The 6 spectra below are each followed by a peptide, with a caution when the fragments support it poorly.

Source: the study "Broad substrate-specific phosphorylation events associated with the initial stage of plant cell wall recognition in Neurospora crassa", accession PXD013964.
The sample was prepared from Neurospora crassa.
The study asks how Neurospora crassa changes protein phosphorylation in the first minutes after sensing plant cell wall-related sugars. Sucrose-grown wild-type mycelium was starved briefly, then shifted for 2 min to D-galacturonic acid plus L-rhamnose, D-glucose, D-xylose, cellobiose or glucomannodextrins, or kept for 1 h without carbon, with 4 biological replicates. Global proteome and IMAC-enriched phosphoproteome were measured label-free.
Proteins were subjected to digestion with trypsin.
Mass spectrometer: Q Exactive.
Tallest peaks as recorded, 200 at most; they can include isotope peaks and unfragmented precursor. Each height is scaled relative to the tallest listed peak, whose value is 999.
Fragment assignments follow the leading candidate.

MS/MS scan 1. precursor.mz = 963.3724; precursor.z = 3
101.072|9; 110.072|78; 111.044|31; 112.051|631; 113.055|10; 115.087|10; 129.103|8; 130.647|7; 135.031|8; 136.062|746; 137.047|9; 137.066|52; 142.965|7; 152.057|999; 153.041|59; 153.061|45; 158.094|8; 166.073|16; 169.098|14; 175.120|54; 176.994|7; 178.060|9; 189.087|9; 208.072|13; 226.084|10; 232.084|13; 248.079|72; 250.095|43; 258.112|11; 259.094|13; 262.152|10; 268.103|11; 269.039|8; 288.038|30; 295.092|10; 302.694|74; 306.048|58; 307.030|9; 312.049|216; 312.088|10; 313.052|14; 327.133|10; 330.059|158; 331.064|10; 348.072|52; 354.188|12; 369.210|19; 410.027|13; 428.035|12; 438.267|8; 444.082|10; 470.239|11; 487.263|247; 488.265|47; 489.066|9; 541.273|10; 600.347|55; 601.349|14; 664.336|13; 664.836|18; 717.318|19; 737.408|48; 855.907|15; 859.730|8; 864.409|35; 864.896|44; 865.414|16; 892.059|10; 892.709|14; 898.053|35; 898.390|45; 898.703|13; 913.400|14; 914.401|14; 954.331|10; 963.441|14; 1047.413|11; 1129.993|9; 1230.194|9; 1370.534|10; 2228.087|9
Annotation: y4 at 487.263, immonium H at 110.072, y5 at 600.347, y1 at 175.120, y6 at 737.408, y4 isotope at 488.265, b6 at 717.318, y6²⁺ at 369.210, y5 isotope at 601.349, y4-NH3 at 470.239, b3-H2O at 327.133, b12-H3PO4 at 1370.534, y9²⁺ at 541.273, y2 at 262.152, a2 at 189.087, immonium Q at 101.072, y1-NH3 at 158.094
Peptide call: DTQESRPES(+79.97)ENDS(+79.97)GDDTQHLPQSR (25%); or DTQESRPES(+79.97)ENDSGDDT(+79.97)QHLPQSR (10%); or DTQESRPESENDS(+79.97)GDDT(+79.97)QHLPQSR (5%)

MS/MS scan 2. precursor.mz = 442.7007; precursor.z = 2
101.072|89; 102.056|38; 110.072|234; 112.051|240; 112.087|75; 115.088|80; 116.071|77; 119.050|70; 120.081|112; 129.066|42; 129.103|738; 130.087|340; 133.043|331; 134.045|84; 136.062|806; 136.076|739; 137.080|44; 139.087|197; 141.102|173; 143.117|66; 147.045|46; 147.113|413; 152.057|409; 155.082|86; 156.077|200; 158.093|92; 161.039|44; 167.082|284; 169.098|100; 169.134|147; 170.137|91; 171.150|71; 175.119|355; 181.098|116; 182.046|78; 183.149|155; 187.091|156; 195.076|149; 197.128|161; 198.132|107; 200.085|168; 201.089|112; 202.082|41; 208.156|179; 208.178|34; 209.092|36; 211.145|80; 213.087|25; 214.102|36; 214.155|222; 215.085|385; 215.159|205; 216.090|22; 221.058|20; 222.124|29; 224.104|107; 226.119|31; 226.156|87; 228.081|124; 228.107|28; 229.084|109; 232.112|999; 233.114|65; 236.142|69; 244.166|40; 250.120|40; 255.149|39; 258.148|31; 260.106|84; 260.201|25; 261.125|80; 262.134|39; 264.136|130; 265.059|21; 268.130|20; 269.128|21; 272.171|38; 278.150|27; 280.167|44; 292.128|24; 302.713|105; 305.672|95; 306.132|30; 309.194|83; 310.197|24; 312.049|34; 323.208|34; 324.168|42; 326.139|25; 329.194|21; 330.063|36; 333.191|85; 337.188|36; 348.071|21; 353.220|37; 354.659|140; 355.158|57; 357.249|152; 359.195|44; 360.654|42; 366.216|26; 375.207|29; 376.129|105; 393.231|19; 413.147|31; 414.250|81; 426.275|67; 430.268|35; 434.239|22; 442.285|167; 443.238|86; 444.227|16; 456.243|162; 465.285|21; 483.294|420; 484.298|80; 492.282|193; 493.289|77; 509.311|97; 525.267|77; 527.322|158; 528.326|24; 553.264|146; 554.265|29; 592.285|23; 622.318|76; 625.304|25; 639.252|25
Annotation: a2 at 232.112, y1-H2O at 129.103, y1 at 147.113, y1-NH3 at 130.087, a1 at 133.043, y5-H3PO4 at 527.322, y3 at 357.249, a1 isotope at 134.045, b2 at 260.106, y4-H3PO4 at 426.275, a2 isotope at 233.114, y5 at 625.304, y2 at 260.201, y5-H3PO4 isotope at 528.326
Peptide call: C(+57.02)VTS(+79.97)PIK (80%); or C(+57.02)VT(+79.97)SPIK (10%)
Species: Neurospora crassa

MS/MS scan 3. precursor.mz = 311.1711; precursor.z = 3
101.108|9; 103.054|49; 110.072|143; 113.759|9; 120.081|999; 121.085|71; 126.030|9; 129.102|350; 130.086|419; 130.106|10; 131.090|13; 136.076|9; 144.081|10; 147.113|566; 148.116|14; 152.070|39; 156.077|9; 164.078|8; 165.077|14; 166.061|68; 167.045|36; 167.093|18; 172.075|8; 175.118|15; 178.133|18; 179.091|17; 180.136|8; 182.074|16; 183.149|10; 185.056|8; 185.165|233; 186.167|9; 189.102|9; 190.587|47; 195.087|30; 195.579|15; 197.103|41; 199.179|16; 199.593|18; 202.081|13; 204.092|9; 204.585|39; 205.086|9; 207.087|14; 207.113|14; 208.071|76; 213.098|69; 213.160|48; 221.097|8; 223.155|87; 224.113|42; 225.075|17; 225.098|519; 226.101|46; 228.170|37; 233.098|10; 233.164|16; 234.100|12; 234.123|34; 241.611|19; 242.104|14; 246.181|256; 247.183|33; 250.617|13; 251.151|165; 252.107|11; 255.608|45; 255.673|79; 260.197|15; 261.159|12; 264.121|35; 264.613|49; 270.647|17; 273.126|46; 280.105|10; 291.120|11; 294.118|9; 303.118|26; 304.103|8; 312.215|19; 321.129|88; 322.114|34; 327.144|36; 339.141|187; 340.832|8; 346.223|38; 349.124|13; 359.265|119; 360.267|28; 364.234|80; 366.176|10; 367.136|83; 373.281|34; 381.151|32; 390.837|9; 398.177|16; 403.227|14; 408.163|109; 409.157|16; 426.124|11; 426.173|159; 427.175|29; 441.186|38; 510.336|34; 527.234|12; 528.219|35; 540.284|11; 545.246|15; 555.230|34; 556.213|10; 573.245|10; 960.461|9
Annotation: immonium F at 120.081, y1 at 147.113, b2 at 225.098, y1-NH3 at 130.086, y1-H2O at 129.102, y2 at 246.181, int. LV-CO at 185.165, b3 at 339.141, b4 at 426.173, immonium H at 110.072, y3 at 359.265, b4-H2O at 408.163, b3-H2O at 321.129, immonium F isotope at 121.085, int. LV at 213.160, b2 isotope at 226.101, int. HN-CO at 224.113, a2 at 197.103, b4-H2O²⁺ at 204.585, y2-H2O at 228.170, b5-H2O at 555.230, b3-NH3 at 322.114, y2 isotope at 247.183, b4 isotope at 427.175, y3 isotope at 360.267, a4 at 398.177, int. FL-CO at 233.164, a5 at 545.246, y1 isotope at 148.116, b2-H2O at 207.087, y1-NH3 isotope at 131.090, int. NS at 202.081, int. FL at 261.159, int. HN at 252.107, y1-H2O isotope at 130.106, b5 at 573.245, b5-NH3 at 556.213, immonium K at 101.108, b4-H2O²⁺ isotope at 205.086, int. LV-CO isotope at 186.167, y3²⁺ at 180.136
Peptide call: SHNSFLVK (99%)
Precursor error: -0.9 ppm
Share of listed intensity explained: 71%
Cleavages seen: 6 of 7
Species: Neurospora crassa

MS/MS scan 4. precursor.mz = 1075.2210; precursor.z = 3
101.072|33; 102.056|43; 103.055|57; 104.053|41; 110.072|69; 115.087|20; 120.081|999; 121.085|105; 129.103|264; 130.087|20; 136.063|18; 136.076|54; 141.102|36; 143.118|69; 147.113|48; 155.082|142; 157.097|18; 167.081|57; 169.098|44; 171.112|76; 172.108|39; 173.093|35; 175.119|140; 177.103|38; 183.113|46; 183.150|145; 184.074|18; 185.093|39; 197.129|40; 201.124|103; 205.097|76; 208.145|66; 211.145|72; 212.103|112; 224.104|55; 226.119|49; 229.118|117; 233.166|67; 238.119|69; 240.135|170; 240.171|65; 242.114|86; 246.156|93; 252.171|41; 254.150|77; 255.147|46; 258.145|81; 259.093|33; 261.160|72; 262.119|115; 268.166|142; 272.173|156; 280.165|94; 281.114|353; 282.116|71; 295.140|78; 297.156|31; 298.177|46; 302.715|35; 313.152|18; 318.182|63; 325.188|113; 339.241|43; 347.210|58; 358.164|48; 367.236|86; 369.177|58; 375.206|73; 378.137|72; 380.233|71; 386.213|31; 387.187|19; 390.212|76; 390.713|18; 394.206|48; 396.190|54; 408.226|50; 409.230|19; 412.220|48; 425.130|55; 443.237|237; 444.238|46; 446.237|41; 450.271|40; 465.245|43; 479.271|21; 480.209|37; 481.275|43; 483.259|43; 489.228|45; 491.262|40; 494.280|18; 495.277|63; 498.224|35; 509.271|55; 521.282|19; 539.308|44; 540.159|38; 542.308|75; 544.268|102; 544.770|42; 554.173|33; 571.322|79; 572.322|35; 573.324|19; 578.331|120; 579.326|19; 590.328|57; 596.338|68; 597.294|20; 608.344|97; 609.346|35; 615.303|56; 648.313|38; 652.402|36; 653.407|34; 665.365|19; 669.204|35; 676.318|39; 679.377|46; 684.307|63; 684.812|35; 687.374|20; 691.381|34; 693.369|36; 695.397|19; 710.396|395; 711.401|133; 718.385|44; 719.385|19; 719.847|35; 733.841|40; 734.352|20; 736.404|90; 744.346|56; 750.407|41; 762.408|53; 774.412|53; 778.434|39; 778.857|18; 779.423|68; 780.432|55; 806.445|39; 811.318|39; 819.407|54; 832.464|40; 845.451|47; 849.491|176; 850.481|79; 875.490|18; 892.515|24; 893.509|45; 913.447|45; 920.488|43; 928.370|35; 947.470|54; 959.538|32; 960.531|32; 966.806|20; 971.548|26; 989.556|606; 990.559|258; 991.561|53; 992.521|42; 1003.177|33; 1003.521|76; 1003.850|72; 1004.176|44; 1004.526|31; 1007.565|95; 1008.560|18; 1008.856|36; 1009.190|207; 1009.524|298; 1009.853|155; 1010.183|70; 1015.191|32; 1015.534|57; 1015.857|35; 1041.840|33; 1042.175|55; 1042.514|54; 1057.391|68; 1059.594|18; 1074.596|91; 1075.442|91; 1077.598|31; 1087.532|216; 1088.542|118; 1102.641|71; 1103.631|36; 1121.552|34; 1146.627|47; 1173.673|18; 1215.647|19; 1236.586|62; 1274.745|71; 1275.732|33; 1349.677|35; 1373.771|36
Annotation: y10-H3PO4 at 989.556, y7 at 710.396, y10-H3PO4 isotope at 990.559, y4 at 443.237, y10 at 1087.532, b9-H3PO4 at 849.491, y2 at 272.173, int. PGI at 268.166, y1 at 175.119, y7 isotope at 711.401, b6-H2O at 578.331, y10 isotope at 1088.542, int. PNI at 325.188, y10²⁺ at 544.268, int. PLS-H2O at 280.165, b8-H3PO4 at 736.404, int. SPG at 242.114, int. PGIV at 367.236, int. TPN-H2O at 295.140, b3-H2O at 254.150, y8-H3PO4²⁺ at 390.212, b2 at 171.112, y5 at 542.308, y11-H3PO4 at 1102.641, y13-H3PO4 at 1274.745, a2 at 143.118, y8-H3PO4 at 779.423, b6 at 596.338, y10-H3PO4²⁺ at 495.277, int. SPG-H2O at 224.104, y8-H3PO4 isotope at 780.432, int. PGSPGI at 509.271, b9 at 947.470, int. PGSPG at 396.190, y10-H3PO4 2nd isotope at 991.561, y4 isotope at 444.238, int. PLS at 298.177, y2-NH3 at 255.147, b5 at 483.259, b5-H2O at 465.245, y10²⁺ isotope at 544.770, y7-NH3 at 693.369, y14-H3PO4 at 1373.771, y3 at 386.213, y9-H3PO4 at 892.515, b6-NH3 at 579.326, b7-H3PO4 at 665.365, y12-H3PO4 at 1173.673, int. TPN at 313.152, y8-H3PO4²⁺ isotope at 390.713
Peptide call: VATPNIS(+79.97)ALPLSPGSPGIVTAIPLS(+79.97)PAVGNPR (25%); or VATPNISALPLS(+79.97)PGSPGIVTAIPLS(+79.97)PAVGNPR (20%); or VATPNISALPLSPGSPGIVT(+79.97)AIPLS(+79.97)PAVGNPR (20%); or VATPNISALPLSPGS(+79.97)PGIVTAIPLS(+79.97)PAVGNPR (15%)
Species: Neurospora crassa

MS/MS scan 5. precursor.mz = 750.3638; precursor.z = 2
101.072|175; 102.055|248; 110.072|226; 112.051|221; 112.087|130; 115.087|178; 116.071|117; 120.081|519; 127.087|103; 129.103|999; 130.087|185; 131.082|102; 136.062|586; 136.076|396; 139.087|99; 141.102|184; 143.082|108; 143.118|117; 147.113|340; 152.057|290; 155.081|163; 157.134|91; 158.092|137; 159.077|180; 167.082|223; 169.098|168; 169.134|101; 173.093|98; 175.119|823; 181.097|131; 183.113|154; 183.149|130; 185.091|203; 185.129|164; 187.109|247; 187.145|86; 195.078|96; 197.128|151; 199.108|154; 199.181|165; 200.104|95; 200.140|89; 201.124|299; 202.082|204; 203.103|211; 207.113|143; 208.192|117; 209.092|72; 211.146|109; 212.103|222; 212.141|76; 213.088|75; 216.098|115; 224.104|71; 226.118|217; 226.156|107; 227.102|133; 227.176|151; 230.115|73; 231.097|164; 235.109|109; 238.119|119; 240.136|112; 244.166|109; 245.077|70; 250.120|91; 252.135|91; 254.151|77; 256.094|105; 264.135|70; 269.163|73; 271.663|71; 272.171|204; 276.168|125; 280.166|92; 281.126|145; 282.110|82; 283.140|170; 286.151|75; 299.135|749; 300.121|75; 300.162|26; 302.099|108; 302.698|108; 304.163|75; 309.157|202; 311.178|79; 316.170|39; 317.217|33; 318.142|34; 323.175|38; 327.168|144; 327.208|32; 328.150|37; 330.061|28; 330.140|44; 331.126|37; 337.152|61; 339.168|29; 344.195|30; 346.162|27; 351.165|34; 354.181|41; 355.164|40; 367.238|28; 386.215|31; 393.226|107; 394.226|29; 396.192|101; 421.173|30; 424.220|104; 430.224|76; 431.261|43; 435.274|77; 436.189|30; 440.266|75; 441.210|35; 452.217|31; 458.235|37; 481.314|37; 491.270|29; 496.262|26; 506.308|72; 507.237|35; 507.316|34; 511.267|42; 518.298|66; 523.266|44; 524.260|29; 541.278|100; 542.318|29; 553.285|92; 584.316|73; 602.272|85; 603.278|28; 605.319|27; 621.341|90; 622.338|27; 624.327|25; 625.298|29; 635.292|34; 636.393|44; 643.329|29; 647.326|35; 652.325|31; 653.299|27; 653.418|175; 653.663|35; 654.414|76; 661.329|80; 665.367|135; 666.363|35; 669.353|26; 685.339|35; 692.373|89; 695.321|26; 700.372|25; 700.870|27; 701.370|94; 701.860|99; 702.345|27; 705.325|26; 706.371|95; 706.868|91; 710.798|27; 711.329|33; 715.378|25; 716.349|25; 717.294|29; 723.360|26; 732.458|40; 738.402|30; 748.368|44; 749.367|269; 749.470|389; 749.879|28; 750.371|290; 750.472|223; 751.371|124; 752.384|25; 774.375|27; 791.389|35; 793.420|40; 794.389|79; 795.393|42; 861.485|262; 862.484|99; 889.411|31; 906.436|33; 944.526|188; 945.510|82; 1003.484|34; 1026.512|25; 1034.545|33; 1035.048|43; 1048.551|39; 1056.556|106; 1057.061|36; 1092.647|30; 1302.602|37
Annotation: y1-H2O at 129.103, immonium F at 120.081, y1 at 147.113, prec²⁺ at 750.371, y9 at 861.485, y10-H3PO4 at 944.526, y1-NH3 at 130.087, b2 at 159.077, y7 at 665.367, b3 at 216.098, a2 at 131.082, b6-H3PO4 at 541.278, y9 isotope at 862.484, y6 at 518.298, b4 at 330.140, y5 at 431.261, b5 at 458.235, b5-NH3 at 441.210, y3 at 317.217
Peptide call: SAGNKT(+79.97)PVFSGGGIK (90%)
Precursor error: -3.4 ppm
Share of listed intensity explained: 17%
Cleavages seen: 10 of 14
Species: Neurospora crassa

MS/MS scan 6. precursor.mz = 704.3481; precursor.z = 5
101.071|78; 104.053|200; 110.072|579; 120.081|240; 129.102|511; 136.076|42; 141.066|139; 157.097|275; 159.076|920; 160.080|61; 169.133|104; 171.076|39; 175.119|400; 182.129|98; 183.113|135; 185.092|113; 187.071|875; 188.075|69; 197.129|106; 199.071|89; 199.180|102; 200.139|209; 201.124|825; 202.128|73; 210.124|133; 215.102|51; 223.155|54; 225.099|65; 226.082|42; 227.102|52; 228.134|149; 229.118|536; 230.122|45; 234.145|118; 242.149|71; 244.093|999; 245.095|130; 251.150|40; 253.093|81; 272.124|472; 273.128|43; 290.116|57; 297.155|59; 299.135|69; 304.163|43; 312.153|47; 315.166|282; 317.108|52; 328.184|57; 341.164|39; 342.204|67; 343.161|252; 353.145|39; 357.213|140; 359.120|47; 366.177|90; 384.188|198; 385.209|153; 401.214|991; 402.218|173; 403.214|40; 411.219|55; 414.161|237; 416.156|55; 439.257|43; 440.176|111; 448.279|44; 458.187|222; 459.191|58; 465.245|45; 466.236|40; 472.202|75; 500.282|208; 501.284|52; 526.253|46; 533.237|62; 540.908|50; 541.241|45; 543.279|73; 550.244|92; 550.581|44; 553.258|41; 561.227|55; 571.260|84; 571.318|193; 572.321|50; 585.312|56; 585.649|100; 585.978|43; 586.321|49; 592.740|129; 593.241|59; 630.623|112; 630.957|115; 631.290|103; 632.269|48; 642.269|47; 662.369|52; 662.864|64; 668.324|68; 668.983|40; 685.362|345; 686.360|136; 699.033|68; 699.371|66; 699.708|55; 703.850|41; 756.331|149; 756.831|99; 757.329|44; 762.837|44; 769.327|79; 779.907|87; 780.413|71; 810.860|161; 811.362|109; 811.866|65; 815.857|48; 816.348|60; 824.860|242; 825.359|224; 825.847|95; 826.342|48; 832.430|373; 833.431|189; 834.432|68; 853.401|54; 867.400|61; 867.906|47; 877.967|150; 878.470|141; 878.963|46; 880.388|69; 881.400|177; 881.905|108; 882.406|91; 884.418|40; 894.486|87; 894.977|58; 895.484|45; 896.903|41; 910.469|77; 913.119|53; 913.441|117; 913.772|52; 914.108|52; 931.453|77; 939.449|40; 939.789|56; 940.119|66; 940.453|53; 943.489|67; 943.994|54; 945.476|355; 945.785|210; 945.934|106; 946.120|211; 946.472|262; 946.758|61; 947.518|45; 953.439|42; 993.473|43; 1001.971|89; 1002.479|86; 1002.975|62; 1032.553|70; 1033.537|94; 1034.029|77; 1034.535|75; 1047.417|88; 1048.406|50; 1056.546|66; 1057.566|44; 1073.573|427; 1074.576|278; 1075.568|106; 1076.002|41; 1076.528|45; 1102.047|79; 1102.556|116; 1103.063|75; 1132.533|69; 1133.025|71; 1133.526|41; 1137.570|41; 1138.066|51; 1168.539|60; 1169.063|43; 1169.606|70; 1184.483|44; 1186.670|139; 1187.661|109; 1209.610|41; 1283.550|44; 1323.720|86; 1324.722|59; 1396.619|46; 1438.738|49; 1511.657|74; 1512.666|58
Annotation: b3 at 244.093, y3 at 401.214, a2 at 159.076, b2 at 187.071, int. DI-CO at 201.124, immonium H at 110.072, int. DI at 229.118, int. GV-CO at 129.102, int. GVD at 272.124, y9 at 1073.573, y1 at 175.119, y7 at 832.430, y6 at 685.362, a4 at 315.166, y9 isotope at 1074.576, int. GV at 157.097, b4 at 343.161, immonium F at 120.081, int. PSND at 414.161, b5 at 458.187, y4 at 500.282, y3-NH3 at 384.188, y5 at 571.318, y7 isotope at 833.431, y3 isotope at 402.218, int. GVDI at 385.209, int. AGV at 228.134, y10 at 1186.670, y6 isotope at 686.360, b3 isotope at 245.095, y18²⁺ isotope at 1102.556, int. PS at 185.092, b5-H2O at 440.176, int. VP at 197.129, int. VP-CO at 169.133, y17²⁺ at 1033.537, int. LDH at 366.177, y15²⁺ at 894.486, y11 at 1323.720, int. DH at 253.093, y18²⁺ at 1102.047, immonium Q at 101.071, y18²⁺ 2nd isotope at 1103.063, int. DI-CO isotope at 202.128, int. IQ at 242.149, b2 isotope at 188.075, int. PSN at 299.135, y7 2nd isotope at 834.432, y16-NH3²⁺ at 943.489, int. DII at 342.204, y9-NH3 at 1056.546, int. DH-CO at 225.099, a2 isotope at 160.080, y11 isotope at 1324.722, b5 isotope at 459.191, int. VDI at 328.184, y10-NH3²⁺ at 585.312, int. HYD at 416.156, int. PSNDF at 561.227, y16-NH3²⁺ isotope at 943.994, int. HI-CO at 223.155, int. PE at 227.102, int. SND at 317.108, y4 isotope at 501.284, y11²⁺ at 662.369, int. VD at 215.102, y19²⁺ isotope at 1138.066, y5 isotope at 572.321, y12 at 1438.738, int. PSNDFA at 632.269, int. DI isotope at 230.122, int. DHVL at 465.245, int. GVD isotope at 273.128, y2 at 304.163, int. DIIP at 439.257, immonium Y at 136.076, b3-H2O at 226.082, y19²⁺ at 1137.570, b6-H2O at 553.258, int. HI at 251.150
Peptide call: DAGVDIIPSNDFAHYDHVLDHIQLFNAVPER (99%)
Precursor error: -0.6 ppm
Share of listed intensity explained: 60%
Cleavages seen: 19 of 30
Species: Neurospora crassa